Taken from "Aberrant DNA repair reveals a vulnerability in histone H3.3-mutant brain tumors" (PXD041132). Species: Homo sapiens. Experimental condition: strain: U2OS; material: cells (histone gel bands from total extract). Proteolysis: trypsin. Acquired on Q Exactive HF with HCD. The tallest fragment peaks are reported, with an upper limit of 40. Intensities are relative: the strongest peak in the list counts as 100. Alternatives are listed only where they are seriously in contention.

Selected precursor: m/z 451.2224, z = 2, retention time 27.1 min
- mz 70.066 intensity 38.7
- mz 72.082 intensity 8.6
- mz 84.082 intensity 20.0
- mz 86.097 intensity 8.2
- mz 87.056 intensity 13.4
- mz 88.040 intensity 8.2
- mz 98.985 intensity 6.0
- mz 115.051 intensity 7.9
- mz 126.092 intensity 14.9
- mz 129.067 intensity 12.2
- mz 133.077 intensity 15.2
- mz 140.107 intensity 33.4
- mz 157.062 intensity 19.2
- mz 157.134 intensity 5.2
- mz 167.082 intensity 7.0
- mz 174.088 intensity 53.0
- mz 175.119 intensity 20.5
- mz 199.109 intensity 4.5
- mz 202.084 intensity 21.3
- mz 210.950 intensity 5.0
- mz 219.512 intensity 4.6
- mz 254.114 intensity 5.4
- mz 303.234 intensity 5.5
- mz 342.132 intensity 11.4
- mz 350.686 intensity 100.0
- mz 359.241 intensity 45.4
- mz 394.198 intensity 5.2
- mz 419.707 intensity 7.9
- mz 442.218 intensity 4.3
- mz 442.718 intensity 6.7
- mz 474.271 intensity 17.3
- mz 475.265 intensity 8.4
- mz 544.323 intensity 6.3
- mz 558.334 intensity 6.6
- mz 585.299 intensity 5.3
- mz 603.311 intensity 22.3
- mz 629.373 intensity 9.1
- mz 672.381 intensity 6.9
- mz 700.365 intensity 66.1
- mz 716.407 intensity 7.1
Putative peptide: NSPEDK(prop)R
Confidence: highly likely
Formula: C36H60N12O15
Mass error: +0.2 ppm
Matched intensity: 64%
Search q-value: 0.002
Protein match: Eukaryotic translation initiation factor 4E-binding protein 1 (EIF4EBP1, Q13541)
Residues: 100-106
Protein's organism: Homo sapiens
Identified fragments: 175.119 -> y1, 359.241 -> y2, 474.271 -> y3, 603.311 -> y4, 700.365 -> y5, 350.686 -> y5++, 394.198 -> y6++, 202.084 -> b2, 585.299 -> y4-H2O, 87.056 -> a1, 174.088 -> a2, 442.218 -> precursor-H2O++, 342.132 -> int PED, 70.066 -> P immonium, 88.040 -> D immonium